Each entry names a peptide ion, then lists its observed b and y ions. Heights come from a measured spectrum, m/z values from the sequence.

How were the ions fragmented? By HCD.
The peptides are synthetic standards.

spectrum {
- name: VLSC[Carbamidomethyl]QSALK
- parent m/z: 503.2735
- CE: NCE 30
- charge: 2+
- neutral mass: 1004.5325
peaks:
147.1128; 8 <y1>,
213.1598; 18 <b2>,
260.1969; 3 <y2>,
331.2340; 1 <y3>,
353.6812; 1 <y6(2+)>,
397.1973; 6 <y7(2+)>,
418.2660; 5 <y4>,
453.7393; 7 <y8(2+)>,
546.3246; 5 <y5>,
706.3552; 11 <y6>,
793.3873; 100 <y7>,
906.4713; 15 <y8>
}

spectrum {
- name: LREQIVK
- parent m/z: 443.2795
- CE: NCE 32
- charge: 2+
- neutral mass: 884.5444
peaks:
147.1128; 59 <y1>,
244.1656; 2 <y4(2+)>,
246.1812; 19 <y2>,
264.1505; 12 <b4(2+)>,
270.1924; 4 <b2>,
320.6925; 2 <b5(2+)>,
399.2350; 6 <b3>,
527.2936; 79 <b4>,
616.3665; 4 <y5>,
640.3777; 100 <b5>,
739.4461; 42 <b6>
}

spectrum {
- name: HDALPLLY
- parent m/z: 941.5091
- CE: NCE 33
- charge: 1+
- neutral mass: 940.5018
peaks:
182.0812; 4 <y1>,
253.0931; 39 <b2>,
295.1652; 11 <y2>,
324.1302; 96 <b3>,
437.2143; 100 <b4>,
505.3021; 24 <y4>,
534.2671; 10 <b5>,
618.3861; 4 <y5>,
647.3511; 27 <b6>,
760.4352; 18 <b7>
}

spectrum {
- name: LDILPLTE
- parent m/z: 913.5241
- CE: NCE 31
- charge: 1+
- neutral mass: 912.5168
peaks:
148.0604; 3 <y1>,
229.1183; 14 <b2>,
249.1081; 38 <y2>,
342.2024; 53 <b3>,
362.1922; 6 <y3>,
455.2864; 4 <b4>,
459.2449; 100 <y4>,
552.3392; 7 <b5>,
572.3290; 8 <y5>,
665.4232; 2 <b6>
}